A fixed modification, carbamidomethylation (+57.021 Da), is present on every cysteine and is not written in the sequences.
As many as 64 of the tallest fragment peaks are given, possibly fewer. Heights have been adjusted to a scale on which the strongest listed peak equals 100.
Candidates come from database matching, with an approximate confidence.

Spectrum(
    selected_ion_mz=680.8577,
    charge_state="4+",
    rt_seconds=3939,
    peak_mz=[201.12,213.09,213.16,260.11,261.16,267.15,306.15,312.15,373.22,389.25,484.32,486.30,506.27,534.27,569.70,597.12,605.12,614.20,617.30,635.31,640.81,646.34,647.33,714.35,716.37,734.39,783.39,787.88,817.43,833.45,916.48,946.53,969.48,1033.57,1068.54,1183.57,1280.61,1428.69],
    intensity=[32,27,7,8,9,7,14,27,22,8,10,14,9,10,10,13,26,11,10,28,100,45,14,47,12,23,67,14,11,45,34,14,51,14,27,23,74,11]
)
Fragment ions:
373.22  y3
486.30  y4
646.34  y5
783.39  y6
969.48  y7
1068.54  y8
1183.57  y9
1280.61  y10
640.81  y10^2
714.35  y11^2
787.88  y12^2
201.12  b2
506.27  b5
734.39  b7
1033.57  b10
716.37  b7-H2O
817.43  b8-H2O
916.48  b9-H2O
213.09  int(PD)
213.16  int(VL)
261.16  int(LF)
306.15  int(PAH)
312.15  int(PDV)
534.27  int(PAHVE)
635.31  int(PAHVET)
Potential peptides:
#1 TVPAHVETVVLFFPDVWHCLPTR (98%)
Modified residues: only the fixed ones
Molecular formula: C128H190N32O32S
Explained intensity: 80%
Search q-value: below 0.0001
Protein: Cell division cycle and apoptosis regulator protein 1 (CCAR1, Q8IX12)
Position in protein: 561-583
Order not shown by the fragments: T1-V2, P3-H5, V6-E7, T8-V10, P21-R23

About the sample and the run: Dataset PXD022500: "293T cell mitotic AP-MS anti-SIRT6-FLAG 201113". The sample analysed here came from Homo sapiens. Experimental condition: strain: HEK293T; material: cells; treatment: paclitaxel (mitotic arrest); time: mitosis; medium: DMEM with 10% fetal bovine serum; extract: anti-FLAG immunoprecipitation, in-gel digest. Proteins were digested with trypsin. Recorded with HCD fragmentation (instrument: Q Exactive HF).